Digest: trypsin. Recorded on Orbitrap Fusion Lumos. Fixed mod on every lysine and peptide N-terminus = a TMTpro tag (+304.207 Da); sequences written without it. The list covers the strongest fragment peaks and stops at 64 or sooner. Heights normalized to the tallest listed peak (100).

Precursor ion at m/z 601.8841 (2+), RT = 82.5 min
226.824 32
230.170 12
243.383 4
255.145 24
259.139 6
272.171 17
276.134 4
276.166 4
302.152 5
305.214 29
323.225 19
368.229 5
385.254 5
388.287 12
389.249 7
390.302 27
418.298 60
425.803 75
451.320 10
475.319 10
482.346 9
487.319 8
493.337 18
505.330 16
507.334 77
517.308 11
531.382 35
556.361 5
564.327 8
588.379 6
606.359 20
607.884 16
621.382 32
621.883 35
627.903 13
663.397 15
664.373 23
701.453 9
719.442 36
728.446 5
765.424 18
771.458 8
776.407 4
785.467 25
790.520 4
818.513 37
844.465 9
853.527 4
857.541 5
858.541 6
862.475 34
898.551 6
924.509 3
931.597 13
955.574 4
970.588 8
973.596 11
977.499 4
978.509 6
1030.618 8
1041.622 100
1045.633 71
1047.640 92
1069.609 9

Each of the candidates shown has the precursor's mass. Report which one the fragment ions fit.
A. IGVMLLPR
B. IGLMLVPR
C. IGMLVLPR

C. In terms of matched b and y ions, the counts are 8 for A, 7 for B and 10 for C.

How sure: high, 99%
Peak assignments:
255.145: y2-NH3
272.171: y2
302.152: GML internal
305.214: whole tag
368.229: y3-NH3
385.254: y3
390.302: a1
418.298: b1
475.319: b2
606.359: b3
719.442: b4
728.446: y6
785.467: y7
790.520: a5
818.513: b5
931.597: b6
Looks chimeric with: IKYPMLADPTFQLTR, charge 4, m/z 601.35; its peaks: y2 276.166, y3 389.249, y4 517.308, y5 664.373, y6 765.424, y7 862.475, y8 977.499